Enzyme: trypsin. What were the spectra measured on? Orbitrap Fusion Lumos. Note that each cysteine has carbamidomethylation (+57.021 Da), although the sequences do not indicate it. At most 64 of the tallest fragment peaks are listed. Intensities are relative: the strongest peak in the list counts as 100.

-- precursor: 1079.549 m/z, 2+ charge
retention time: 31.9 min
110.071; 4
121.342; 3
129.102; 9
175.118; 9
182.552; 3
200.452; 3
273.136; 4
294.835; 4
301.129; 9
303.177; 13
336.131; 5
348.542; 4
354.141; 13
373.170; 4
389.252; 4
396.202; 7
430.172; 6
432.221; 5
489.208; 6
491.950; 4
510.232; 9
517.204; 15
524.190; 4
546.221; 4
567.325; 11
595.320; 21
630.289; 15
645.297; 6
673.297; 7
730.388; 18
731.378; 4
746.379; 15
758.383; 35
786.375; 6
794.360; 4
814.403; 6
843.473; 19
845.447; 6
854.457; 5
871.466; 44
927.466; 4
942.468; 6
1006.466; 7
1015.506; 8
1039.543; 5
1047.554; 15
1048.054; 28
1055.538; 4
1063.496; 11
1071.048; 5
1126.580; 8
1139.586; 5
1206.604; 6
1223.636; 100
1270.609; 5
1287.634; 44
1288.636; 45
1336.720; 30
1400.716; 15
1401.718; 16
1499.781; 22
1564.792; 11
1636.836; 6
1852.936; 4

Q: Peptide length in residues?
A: Number of residues: 18.

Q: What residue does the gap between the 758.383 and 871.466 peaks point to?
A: Observed difference: 113.083. Matching residue: leucine or isoleucine (L/I). Residue mass: 113.084.

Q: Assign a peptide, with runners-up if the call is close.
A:
  IKSEHYLPAIQM[Oxidation]GIEEQR, very likely, 95%
  KISEHYLPAIQM[Oxidation]GIEEQR, long shot, 5%

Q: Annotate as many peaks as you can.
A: 110.071: immonium H; 175.118: y1; 303.177: y2; 336.131: int SEH-H2O; 354.141: int SEH; 430.172: int EHY; 432.221: y3; 517.204: int SEHY; 567.325: a5; 595.320: b5; 730.388: a6; 758.383: b6; 814.403: y7-CH4SO; 843.473: a7; 871.466: b7; 942.468: y8-CH4SO; 1006.466: y8; 1047.554: parent-CH4SO^2; 1048.054: parent-CH4SO^2+i; 1071.048: parent-NH3^2; 1126.580: y10-CH4SO; 1223.636: y11-CH4SO; 1270.609: y11-NH3; 1287.634: y11; 1288.636: y11+i; 1336.720: y12-CH4SO; 1400.716: y12; 1401.718: y12+i; 1499.781: y13-CH4SO; 1636.836: y14-CH4SO

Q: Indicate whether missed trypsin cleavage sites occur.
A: 1 missed: after K2.

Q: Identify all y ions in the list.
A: y1, y2, y3, y8, y11 and y12.

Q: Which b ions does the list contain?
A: b5, b6 and b7.